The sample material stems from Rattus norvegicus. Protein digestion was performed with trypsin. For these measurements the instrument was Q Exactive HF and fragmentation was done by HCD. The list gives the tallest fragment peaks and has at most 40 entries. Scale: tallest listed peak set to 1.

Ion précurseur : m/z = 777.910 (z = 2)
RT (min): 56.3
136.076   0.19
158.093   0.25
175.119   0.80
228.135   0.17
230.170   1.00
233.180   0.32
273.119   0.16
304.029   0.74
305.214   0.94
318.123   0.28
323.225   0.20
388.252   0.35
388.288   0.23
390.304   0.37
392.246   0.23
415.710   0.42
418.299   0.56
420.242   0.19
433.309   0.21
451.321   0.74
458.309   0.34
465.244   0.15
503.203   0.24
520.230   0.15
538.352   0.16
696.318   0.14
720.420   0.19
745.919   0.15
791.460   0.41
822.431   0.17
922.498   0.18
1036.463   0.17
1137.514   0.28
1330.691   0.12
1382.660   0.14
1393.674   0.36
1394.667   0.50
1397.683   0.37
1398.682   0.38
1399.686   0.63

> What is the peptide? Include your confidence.
(tmtpro)-ITSNAMINAC(cam)R (0.99)

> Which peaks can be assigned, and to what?
158.09 = y1-NH3, 175.12 = y1, 273.12 = int. SNA, 305.21 = whole tag, 318.12 = y2-NH3, 390.30 = a1, 418.30 = b1, 503.20 = y4-NH3, 520.23 = y4, 720.42 = b4, 791.46 = b5, 922.50 = b6, 1036.46 = y9, 1137.51 = y10

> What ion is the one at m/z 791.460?
That's b5 at m/z 791.460, in other words the first 5 residues (ITSNA), charge 1+.